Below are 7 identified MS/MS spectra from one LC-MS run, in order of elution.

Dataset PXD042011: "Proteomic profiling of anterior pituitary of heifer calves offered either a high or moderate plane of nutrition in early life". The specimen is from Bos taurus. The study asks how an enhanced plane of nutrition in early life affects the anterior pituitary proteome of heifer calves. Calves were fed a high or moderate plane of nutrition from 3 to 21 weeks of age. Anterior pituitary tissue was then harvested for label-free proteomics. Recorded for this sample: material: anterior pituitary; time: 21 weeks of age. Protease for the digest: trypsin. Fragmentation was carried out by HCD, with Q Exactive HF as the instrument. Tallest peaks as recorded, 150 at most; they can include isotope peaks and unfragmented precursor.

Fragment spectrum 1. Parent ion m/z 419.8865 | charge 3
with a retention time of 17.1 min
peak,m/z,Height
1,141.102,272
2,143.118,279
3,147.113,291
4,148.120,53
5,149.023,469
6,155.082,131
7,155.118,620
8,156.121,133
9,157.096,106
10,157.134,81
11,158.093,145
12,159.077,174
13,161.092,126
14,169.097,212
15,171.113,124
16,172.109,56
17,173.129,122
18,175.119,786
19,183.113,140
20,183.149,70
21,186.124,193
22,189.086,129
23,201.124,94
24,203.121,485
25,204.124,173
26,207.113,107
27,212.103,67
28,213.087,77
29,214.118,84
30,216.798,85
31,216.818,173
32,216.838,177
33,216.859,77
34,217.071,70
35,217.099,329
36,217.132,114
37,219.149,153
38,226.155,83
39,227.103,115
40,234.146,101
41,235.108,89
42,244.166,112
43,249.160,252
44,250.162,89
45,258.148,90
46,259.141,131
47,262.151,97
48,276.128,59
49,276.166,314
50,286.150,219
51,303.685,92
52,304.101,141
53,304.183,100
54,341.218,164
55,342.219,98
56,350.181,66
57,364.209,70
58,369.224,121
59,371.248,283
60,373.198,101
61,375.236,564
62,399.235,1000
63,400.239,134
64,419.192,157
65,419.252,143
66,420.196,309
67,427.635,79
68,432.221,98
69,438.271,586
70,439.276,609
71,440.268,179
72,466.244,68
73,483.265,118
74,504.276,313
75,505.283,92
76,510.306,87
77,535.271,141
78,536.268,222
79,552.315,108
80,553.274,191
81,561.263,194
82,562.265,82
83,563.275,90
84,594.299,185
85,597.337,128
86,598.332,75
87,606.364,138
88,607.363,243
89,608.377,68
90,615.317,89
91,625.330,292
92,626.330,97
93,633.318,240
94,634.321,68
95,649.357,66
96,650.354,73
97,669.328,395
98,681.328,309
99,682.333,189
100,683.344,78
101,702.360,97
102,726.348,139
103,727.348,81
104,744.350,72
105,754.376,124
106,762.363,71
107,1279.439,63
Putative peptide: RELPEEEVTR
Confidence: 0.99
Peak identities:
y1-NH3: 158.093
y1: 175.119
y2-NH3: 259.141
y2: 276.166
b2: 286.150
y3: 375.236
b3: 399.235
b3 isotope: 400.239
y4: 504.276
y4 isotope: 505.283
a5: 597.337
y5-H2O: 615.317
b5: 625.330
b5 isotope: 626.330
y5: 633.318
y5 isotope: 634.321
y6-H2O: 744.350
b6: 754.376
y6: 762.363
Looks chimeric with: GVGASGSFR, charge 2, m/z 419.21; its peaks: b2 157.096, b3 214.118, y4 466.244, y5 553.274, y7 681.328

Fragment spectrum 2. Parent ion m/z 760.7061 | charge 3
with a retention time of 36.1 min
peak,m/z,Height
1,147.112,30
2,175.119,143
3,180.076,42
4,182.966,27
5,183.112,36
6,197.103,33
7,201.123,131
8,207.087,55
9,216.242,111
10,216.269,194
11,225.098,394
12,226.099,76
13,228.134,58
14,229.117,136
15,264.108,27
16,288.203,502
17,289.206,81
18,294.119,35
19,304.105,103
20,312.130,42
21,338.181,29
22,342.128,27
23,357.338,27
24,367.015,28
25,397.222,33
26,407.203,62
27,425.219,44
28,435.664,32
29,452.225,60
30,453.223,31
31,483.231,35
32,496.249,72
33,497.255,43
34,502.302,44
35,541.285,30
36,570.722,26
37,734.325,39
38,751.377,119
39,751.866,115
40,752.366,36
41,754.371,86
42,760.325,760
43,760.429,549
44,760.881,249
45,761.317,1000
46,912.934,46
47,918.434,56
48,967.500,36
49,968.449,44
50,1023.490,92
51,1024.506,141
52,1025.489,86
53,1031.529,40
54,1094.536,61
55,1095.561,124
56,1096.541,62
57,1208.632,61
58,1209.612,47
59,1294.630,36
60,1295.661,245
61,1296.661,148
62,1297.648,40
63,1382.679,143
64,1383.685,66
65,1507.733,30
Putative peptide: EVVQSTEPNAGHLAIAEC(cam)QAR
Confidence: 0.90
Peak identities:
y1: 175.119
a2: 201.123
b2: 229.117
y6: 734.325
y14++: 754.371
y17++: 912.934
y8: 918.434
y18-NH3++: 968.449
y9: 1031.529
y14: 1507.733

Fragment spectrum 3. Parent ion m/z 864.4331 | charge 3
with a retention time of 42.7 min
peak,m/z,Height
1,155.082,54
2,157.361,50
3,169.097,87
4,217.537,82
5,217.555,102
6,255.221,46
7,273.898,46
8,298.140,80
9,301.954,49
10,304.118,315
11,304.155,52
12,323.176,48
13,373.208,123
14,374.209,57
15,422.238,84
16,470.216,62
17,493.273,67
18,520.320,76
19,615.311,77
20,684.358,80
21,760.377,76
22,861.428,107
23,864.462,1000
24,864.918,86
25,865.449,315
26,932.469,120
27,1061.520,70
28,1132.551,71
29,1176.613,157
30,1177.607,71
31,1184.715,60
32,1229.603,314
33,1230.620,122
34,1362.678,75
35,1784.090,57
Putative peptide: GEPGPAVAKPSEELPAEATSSVNPEK
Confidence: 0.90
Peak identities:
int. PG: 155.082
int. PA: 169.097
int. PAE: 298.140
y3: 373.208
y3 isotope: 374.209
int. PGPAV: 422.238
y4-NH3: 470.216
y12++: 615.311
y7: 760.377
y8: 861.428
y9: 932.469
y10: 1061.520
y11: 1132.551
y12: 1229.603
b14: 1362.678

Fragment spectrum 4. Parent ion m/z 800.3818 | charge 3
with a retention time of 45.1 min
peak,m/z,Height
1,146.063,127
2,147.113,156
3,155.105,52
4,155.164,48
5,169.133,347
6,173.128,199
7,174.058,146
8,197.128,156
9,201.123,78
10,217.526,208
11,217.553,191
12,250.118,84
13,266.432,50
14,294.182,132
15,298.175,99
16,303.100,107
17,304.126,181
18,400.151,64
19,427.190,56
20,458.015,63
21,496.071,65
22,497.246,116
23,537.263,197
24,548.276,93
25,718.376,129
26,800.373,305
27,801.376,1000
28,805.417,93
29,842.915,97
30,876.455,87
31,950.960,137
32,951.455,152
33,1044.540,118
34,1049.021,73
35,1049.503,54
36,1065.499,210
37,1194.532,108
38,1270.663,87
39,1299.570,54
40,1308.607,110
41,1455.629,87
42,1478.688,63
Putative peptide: (ac)-MEPVTDSGDRPGAPAASGLSASQR
Confidence: 0.90
Peak identities:
a1: 146.063
b1: 174.058
int. PVT: 298.175
b2: 303.100
b3: 400.151
y5: 548.276
y7: 718.376
precursor+++: 800.373
y8: 805.417
y18++: 842.915
y9: 876.455
y20++: 950.960
y20++ isotope: 951.455
y11: 1044.540
y22++: 1049.021

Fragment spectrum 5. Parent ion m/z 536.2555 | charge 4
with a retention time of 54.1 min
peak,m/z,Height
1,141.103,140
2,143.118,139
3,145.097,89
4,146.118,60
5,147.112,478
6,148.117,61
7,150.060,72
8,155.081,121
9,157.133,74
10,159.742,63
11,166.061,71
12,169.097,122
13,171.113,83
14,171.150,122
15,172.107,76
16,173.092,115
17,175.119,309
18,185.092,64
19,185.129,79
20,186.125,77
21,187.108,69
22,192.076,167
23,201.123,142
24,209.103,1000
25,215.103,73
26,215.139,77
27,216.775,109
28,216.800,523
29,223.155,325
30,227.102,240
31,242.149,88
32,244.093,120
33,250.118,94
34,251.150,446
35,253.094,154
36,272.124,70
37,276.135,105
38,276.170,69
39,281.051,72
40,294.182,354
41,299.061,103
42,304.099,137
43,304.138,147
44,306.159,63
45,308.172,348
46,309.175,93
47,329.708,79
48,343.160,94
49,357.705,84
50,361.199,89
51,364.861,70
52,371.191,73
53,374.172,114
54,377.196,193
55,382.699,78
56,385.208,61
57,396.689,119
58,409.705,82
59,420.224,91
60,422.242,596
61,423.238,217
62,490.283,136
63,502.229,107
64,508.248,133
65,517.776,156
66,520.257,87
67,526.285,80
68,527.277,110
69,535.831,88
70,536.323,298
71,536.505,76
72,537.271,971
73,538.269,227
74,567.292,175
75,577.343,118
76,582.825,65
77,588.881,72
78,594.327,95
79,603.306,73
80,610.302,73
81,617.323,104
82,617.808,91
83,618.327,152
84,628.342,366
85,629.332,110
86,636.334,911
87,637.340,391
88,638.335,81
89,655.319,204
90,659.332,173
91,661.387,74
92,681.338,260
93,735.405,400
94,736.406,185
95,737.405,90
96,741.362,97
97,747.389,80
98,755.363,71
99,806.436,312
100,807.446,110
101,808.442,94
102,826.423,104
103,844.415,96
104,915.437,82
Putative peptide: HLQEFHVNGFDHNFC(cam)LK
Confidence: 0.99
Peak identities:
y1: 147.112
y1 isotope: 148.117
a2: 223.155
b2: 251.150
b3-H2O: 361.199
b6++: 396.689
y6++: 409.705
y3: 420.224
b4: 508.248
y4: 567.292
b5: 655.319
y5: 681.338
Looks chimeric with: AHVGKPAPEFQATAVVDGAFK, charge 4, m/z 535.78; its peaks: b2 209.103, y2 294.182, b3 308.172, y4 422.242, y6 636.334, y7 735.405, y8 806.436

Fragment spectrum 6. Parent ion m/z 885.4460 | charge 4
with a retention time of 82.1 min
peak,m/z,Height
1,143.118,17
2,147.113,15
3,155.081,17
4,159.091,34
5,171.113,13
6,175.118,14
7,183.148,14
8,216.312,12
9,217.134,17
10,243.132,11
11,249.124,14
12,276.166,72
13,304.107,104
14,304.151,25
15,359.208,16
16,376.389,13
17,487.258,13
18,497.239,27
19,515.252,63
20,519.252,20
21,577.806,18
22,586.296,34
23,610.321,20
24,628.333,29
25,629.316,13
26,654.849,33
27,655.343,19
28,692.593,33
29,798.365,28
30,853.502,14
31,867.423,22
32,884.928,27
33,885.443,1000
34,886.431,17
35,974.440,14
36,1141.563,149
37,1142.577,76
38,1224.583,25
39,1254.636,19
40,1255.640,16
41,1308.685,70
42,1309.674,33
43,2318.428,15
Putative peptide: FPAAQAPDPSEIPKIETDHWPGPPSLAAVGADTR
Confidence: 0.90
Peak identities:
Imm-W: 159.091
y1: 175.118
a2: 217.134
y2: 276.166
b5-H2O: 497.239
b5: 515.252
y5: 519.252
y12++: 577.806
b6: 586.296
y14++: 654.849
b8: 798.365
precursor++++: 885.443
b12: 1224.583
y14: 1308.685

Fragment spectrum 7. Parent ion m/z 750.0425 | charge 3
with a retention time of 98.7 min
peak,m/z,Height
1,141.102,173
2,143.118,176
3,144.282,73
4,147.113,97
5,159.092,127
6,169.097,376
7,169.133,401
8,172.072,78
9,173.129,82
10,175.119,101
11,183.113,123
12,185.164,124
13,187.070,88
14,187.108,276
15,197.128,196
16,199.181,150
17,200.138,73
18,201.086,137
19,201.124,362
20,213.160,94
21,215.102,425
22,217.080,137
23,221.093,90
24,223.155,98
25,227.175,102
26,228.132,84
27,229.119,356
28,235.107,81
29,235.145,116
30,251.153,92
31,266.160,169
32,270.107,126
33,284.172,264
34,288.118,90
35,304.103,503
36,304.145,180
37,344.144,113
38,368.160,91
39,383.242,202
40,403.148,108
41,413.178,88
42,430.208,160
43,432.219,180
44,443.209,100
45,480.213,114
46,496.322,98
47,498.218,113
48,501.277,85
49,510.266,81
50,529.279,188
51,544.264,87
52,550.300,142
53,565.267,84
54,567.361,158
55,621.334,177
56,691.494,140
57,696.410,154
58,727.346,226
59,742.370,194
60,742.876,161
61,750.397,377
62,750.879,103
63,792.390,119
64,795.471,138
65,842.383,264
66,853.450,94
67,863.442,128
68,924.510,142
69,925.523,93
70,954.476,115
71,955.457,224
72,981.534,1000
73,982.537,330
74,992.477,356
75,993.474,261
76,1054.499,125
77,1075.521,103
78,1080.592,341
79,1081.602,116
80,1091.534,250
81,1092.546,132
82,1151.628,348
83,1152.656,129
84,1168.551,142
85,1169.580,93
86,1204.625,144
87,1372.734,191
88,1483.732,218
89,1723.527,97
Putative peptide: VDLDTADFGYAVGEVEALVHK
Confidence: 0.99
Peak identities:
y1: 147.113
a2: 187.108
b2: 215.102
int. AVG: 228.132
y2-H2O: 266.160
int. DTA-H2O: 270.107
y2: 284.172
int. DTA: 288.118
int. DLD: 344.144
int. FGY: 368.160
y3: 383.242
int. DTAD: 403.148
b4: 443.209
y4: 496.322
b5: 544.264
y5: 567.361
y6: 696.410
y7: 795.471
y8: 924.510
y9: 981.534
y9 isotope: 982.537
y10: 1080.592
y10 isotope: 1081.602
y11: 1151.628